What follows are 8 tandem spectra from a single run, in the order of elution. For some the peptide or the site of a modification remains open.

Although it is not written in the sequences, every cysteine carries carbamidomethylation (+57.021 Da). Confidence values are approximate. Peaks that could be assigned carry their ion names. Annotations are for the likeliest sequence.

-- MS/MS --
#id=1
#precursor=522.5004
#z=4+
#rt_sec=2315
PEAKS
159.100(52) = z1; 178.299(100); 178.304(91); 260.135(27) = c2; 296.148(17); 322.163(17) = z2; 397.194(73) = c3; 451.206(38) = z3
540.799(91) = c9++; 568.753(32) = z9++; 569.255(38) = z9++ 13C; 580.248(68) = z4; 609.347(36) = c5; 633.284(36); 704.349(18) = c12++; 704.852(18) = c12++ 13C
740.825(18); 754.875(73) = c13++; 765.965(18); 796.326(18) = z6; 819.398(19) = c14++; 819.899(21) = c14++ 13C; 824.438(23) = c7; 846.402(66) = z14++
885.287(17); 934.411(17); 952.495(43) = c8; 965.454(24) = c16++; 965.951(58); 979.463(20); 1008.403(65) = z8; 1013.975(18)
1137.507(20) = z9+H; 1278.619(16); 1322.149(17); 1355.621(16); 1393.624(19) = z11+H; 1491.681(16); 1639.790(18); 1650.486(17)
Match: NQHLVSQQKDPDTEEYR
Assignment confidence: 0.99
Theoretical neutral mass: 2085.9716 Da
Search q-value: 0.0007

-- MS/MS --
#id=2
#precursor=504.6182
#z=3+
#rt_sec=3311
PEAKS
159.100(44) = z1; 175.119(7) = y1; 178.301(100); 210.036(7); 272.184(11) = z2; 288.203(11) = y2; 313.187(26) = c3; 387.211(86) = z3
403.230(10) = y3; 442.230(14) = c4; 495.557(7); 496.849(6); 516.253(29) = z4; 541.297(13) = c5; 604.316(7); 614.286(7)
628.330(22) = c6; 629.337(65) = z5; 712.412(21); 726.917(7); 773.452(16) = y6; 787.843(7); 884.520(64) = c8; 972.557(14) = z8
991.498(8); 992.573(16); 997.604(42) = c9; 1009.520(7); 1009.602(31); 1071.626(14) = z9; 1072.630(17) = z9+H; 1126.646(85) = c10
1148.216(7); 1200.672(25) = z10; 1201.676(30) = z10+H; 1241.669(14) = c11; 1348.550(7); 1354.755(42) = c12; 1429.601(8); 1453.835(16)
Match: TPPEVSKKLEDIR
Assignment confidence: 0.99
Theoretical neutral mass: 1510.8355 Da
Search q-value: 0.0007

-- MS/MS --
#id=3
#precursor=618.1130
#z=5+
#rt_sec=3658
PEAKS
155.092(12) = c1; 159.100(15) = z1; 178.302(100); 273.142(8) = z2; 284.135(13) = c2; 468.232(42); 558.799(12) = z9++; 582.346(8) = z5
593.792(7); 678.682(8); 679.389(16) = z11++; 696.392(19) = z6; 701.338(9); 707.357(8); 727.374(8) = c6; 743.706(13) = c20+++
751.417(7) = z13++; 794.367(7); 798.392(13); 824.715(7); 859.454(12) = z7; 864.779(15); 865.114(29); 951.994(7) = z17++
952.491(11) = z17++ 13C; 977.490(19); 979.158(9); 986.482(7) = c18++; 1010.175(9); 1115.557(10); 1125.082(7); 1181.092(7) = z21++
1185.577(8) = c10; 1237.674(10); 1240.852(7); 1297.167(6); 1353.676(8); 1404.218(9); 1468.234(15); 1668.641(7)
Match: HEVEKSEISENTDASGKIEKYNVPLNR
Assignment confidence: 0.90
Theoretical neutral mass: 3085.5316 Da
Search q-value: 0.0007

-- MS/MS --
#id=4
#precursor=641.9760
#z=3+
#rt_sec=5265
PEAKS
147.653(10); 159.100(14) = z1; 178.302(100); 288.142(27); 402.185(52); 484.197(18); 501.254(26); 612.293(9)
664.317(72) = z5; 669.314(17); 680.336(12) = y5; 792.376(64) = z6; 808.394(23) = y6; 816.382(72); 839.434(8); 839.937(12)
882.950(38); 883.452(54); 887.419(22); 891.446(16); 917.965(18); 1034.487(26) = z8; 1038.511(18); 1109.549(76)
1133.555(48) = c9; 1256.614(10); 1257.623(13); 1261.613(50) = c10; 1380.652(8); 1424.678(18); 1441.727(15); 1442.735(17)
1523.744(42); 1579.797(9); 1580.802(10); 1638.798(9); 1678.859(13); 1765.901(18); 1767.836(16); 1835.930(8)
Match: EHTTKYNEIQNDYLR
Assignment confidence: 0.90
Theoretical neutral mass: 1922.9123 Da
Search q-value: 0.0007

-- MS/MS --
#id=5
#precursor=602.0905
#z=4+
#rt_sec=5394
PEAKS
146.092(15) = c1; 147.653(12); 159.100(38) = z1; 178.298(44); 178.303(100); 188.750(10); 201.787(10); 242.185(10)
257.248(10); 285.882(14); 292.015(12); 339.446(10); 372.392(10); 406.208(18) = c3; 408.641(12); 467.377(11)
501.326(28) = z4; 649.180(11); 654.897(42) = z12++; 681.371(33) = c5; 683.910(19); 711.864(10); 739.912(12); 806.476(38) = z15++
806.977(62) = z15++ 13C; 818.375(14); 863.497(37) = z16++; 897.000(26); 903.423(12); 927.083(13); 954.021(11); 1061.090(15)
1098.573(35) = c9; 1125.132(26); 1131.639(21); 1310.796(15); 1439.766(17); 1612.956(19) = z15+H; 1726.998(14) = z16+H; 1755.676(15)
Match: QYPKFNFVGKILGPQGNTIKR
Assignment confidence: 0.90
Theoretical neutral mass: 2404.3379 Da
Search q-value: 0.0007

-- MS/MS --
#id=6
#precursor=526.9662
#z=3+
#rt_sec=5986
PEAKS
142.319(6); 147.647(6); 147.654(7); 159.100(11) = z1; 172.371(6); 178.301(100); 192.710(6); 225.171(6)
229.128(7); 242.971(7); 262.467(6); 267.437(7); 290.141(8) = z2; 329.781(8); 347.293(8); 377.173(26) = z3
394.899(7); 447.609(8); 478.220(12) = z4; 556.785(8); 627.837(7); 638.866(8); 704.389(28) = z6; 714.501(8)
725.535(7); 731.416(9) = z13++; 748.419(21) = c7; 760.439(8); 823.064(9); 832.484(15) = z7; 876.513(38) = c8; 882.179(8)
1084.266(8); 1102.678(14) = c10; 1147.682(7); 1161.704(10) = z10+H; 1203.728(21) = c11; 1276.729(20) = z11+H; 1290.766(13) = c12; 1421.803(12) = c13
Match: TVSDSIKKLITSMR
Assignment confidence: 0.99
Theoretical neutral mass: 1577.8811 Da
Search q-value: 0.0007

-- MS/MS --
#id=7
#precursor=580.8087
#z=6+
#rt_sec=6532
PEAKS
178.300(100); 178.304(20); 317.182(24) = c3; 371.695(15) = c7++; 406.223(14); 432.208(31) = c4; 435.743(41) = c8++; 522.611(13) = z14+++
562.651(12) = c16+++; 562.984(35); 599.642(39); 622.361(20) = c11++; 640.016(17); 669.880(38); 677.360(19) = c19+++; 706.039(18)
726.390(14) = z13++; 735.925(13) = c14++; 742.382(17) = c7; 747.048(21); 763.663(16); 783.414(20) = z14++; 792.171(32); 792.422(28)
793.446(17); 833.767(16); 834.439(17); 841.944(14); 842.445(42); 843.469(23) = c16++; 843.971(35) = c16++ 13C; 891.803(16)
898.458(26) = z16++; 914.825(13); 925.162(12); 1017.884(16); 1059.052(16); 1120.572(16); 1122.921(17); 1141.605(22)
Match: VEADRPGKLFIGGLNTETNEKALEAVFGKYGR
Assignment confidence: 0.90
Theoretical neutral mass: 3478.8209 Da
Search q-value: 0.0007

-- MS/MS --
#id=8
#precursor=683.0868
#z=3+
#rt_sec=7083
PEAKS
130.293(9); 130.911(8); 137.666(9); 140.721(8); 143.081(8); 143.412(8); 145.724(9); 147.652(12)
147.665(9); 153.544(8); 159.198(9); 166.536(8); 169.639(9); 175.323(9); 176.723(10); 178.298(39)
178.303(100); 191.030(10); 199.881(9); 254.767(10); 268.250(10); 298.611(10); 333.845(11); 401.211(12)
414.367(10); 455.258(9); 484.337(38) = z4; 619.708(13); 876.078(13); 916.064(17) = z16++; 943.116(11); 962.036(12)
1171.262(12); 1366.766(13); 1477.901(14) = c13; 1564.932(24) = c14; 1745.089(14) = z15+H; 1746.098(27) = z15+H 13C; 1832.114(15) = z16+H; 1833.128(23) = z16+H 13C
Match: SLSAIYLEKLKTISLVIR
Assignment confidence: 0.60

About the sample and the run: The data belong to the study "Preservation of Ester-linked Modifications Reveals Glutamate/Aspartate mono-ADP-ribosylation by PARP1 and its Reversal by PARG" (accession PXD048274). Sample species: Homo sapiens. The study develops sample preparation that preserves labile ester-linked modifications to detect aspartate/glutamate mono-ADP-ribosylation by PARP1 and its removal by PARG. These runs are mono-ADP-ribose peptide enrichments (AbD43647 antibody) from H2O2-treated HPF1 knockout U2OS cells, prepared as whole cell lysate or nuclear soluble fraction and acquired with HCD- or ETD-based methods. HPF1KO U2OS cells, 2 mM H2O2 10 min; whole cell or nuclear soluble lysate; acidic Arg-C Ultra digestion (pH 5, 3 h); anti-mono-ADPr peptide IP; Orbitrap Fusion Lumos with FAIMS, adenine-ion-triggered HCD or ETD fragmentation. Experimental condition: strain: U2OS; material: cells; genotype: HPF1 knockout; treatment: hydrogen peroxide; dose: 2 mM; time: 10 min; extract: whole cell lysate, mono-ADP-ribose peptide enrichment. Cleavage enzyme: trypsin. How were the spectra acquired? On Orbitrap Fusion Lumos, using ETD.